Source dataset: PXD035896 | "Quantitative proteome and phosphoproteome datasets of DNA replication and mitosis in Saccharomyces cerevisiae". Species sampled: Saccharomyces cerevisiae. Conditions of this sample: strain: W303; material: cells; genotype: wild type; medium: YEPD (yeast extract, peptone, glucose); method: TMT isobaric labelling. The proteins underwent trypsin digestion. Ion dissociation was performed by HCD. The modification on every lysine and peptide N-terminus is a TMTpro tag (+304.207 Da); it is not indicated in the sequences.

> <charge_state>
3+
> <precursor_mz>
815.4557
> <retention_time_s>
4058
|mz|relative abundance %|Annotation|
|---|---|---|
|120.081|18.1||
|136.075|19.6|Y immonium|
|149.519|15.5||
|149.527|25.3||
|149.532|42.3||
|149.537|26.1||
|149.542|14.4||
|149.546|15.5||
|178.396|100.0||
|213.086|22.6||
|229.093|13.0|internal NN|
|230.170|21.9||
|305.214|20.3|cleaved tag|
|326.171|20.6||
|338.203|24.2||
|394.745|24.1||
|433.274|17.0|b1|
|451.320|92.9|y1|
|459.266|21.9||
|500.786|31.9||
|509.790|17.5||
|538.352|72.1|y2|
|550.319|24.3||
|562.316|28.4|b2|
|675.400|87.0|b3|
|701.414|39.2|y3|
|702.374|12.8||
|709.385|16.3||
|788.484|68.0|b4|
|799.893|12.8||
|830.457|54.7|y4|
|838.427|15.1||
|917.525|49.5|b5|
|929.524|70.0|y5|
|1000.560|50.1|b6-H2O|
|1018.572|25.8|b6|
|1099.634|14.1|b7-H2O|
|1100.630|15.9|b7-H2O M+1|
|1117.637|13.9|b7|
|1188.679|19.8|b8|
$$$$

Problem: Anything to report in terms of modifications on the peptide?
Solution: None to report.

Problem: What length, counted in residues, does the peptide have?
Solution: It contains 16 residues.

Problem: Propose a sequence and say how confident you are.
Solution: QEIIETVANNVVEYSK
Confidence in the match: 99%
Also possible: none close